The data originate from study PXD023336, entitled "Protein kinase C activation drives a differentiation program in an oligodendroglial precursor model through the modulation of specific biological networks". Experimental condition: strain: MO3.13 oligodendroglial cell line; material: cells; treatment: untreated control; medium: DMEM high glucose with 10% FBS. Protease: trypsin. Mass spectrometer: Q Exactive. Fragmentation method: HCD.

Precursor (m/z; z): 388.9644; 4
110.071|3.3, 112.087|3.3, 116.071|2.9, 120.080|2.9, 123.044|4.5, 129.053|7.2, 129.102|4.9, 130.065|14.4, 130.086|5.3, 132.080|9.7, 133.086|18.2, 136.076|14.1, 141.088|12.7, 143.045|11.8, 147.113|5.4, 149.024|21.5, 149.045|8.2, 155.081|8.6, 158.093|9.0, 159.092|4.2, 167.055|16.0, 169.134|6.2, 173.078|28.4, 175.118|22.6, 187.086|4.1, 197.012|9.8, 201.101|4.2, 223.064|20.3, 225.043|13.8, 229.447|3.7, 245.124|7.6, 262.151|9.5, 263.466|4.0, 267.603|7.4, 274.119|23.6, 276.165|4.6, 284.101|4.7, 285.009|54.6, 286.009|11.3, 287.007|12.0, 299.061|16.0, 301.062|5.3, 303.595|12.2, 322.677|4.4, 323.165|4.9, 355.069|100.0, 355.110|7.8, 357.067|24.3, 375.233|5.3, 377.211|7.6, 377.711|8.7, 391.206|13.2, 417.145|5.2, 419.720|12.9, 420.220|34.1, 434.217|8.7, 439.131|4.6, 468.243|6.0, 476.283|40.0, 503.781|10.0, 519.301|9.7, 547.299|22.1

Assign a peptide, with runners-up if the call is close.
RYNIPHGPVVGSTR
Probability: 0.99

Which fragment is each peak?
175.118,y1+
276.165,y2+
420.220,y4+
503.781,y10++
434.217,b3+
547.299,b4+
322.677,b5++
391.206,b6++
419.720,b7++
468.243,b8++
158.093,y1-NH3+
377.711,y8-H2O++
519.301,a4+
110.071,imm. H
112.087,imm. R-NH3
136.076,imm. Y

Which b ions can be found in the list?
b3, b4, b5, b6, b7 and b8.